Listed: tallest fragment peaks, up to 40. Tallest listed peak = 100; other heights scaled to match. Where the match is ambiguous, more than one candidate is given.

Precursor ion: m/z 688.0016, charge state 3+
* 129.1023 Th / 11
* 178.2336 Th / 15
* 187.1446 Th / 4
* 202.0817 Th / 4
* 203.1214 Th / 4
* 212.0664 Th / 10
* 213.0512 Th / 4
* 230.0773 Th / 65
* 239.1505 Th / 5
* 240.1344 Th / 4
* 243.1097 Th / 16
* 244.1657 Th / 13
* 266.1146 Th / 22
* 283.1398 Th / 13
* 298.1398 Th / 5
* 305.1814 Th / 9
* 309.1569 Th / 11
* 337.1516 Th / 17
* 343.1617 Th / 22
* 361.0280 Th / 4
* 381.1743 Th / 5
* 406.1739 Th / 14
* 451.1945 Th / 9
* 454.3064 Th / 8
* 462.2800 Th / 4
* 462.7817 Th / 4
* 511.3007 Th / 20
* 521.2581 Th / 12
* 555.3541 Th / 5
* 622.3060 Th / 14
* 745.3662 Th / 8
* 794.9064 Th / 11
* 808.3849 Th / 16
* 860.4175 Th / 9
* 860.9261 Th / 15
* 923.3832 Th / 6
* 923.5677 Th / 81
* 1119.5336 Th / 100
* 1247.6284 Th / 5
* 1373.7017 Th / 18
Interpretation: DNIMVNQKPVDWTSETGK
Certainty: confident, 99%
Formula: C88H140N24O31S | Precursor error: -0.4 ppm | Share of listed intensity explained: 53% | Cleavages seen: 10 of 17 | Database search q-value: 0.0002 | Observed mass: 2060.983 Da | Residues the ladder does not order: D1-N2, N6-Q7, P9-D11, S14-E15, T16-K18
Ion assignments: y1-H2O 129.1023, a2 202.0817, b2-H2O 212.0664, b2-NH3 213.0512, b2 230.0773, int(NQ) 243.1097, y3 305.1814, b3 343.1617, y5 521.2581, y6 622.3060, y13²⁺ 745.3662, y14²⁺ 794.9064, y7 808.3849, y15²⁺ 860.4175, y15²⁺ iso1 860.9261, y10 1119.5336, y11 1247.6284

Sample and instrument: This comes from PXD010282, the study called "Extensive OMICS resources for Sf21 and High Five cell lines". Species listed for the study: Spodoptera frugiperda and Trichoplusia ni. Enzymatic digestion was performed using trypsin. Fragment peaks have been charge-reduced to 1+ wherever their charge could be determined.